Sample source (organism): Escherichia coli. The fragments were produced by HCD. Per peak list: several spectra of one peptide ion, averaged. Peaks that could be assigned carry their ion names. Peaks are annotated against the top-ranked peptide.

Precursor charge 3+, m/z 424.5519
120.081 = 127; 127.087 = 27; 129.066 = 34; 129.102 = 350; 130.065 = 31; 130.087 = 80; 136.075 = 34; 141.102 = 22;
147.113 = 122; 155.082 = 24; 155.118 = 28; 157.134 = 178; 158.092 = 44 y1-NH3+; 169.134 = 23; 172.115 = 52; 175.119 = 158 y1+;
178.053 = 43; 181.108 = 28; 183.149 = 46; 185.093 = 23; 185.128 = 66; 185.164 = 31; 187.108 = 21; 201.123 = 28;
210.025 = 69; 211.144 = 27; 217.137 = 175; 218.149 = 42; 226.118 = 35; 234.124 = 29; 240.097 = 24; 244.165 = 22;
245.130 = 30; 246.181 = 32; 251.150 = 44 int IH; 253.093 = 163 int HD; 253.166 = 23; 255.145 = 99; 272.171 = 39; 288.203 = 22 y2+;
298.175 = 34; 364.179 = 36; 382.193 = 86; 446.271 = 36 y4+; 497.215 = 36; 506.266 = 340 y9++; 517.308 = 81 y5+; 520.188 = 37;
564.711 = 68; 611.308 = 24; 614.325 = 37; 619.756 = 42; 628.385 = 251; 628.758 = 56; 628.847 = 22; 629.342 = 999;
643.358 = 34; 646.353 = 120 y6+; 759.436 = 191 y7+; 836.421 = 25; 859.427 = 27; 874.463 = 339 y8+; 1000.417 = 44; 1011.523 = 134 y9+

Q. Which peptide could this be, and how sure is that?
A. M(+15.99)IHDLEATGIR
Conf.: 0.99

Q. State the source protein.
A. Ribosomal RNA large subunit methyltransferase J (rlmJ, P37634), residues 207 to 217.